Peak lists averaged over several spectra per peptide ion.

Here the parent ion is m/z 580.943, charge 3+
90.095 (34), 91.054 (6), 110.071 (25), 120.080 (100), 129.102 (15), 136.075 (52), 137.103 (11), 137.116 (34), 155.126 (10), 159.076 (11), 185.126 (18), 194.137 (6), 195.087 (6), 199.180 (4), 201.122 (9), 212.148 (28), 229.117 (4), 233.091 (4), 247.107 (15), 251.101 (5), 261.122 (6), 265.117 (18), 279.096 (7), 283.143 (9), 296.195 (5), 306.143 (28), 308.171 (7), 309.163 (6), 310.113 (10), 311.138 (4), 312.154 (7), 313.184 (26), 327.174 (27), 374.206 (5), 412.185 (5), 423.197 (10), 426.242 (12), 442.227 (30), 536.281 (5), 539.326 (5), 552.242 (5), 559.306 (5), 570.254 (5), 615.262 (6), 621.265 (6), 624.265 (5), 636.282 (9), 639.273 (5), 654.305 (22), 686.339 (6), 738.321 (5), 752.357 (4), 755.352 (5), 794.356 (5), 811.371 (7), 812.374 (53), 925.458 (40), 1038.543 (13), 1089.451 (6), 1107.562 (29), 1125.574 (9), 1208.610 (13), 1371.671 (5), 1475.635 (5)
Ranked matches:
- TGFYM(+15.99)SLIGTPDEQR(+10.01) | 99%
PTMs: oxidation on M5 and a heavy SILAC label on R15; Molecular formula: C69[13C]6H115N15[15N]4O26S; Bond coverage: 11 of 14; From protein: S-ribosylhomocysteine lyase (luxS, P45578); Position in protein: 85-99
Labelled peaks:
185.126,y_1
313.184,y_2
442.227,y_3
654.305,y_5
755.352,y_6
812.374,y_7
925.458,y_8
1038.543,y_9
1125.574,y_10
159.076,b_2
306.143,b_3
738.321,y_6-NH3
794.356,y_7-H2O
1107.562,y_10-H2O
1208.610,y_11-CH4SO
1371.671,y_12-CH4SO
811.371,y_14-H2O^2+
552.242,b_5-CH4SO
639.273,b_6-CH4SO
752.357,b_7-CH4SO
201.122,internal-SL
283.143,internal-FY-CO
311.138,internal-FY
120.080,immonium F
136.075,immonium Y

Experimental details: The analysed material came from Escherichia coli. How were the ions fragmented? By HCD.